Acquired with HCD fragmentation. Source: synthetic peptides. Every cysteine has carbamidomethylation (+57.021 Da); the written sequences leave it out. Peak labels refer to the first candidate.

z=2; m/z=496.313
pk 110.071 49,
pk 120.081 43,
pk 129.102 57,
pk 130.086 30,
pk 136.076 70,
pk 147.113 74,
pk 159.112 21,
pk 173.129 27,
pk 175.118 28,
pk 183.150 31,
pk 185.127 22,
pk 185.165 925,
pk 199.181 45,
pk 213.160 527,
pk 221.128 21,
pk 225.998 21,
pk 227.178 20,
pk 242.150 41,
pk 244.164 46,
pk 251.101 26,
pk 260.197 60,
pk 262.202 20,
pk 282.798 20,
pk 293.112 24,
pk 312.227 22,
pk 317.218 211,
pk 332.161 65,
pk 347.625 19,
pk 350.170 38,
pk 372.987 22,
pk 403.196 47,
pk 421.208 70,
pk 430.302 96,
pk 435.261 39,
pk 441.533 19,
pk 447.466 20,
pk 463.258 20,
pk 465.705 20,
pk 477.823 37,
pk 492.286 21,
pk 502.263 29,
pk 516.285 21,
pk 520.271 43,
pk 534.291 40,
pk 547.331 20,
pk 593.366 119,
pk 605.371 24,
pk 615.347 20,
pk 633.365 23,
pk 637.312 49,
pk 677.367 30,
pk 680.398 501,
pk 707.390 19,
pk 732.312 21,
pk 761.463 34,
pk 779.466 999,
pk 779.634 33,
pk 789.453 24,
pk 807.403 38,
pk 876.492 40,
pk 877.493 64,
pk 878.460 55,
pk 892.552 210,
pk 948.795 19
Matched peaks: 147.113 y1; 260.197 y2; 317.218 y3; 430.302 y4; 593.366 y5; 680.398 y6; 779.466 y7; 892.552 y8; 213.160 b2; 312.227 b3; 129.102 y1-H2O; 130.086 y1-NH3; 761.463 y7-H2O; 185.165 a2; 251.101 internal-SY; 332.161 internal-VSY-H2O; 350.170 internal-VSY; 421.208 internal-SYIG; 463.258 internal-LVSY; 136.076 immonium Y
Leading candidate: VLVSYIGLK, very strong
Elemental formula: C48H82N10O12 | Share of listed intensity explained: 76% | Stretches of unproven order: none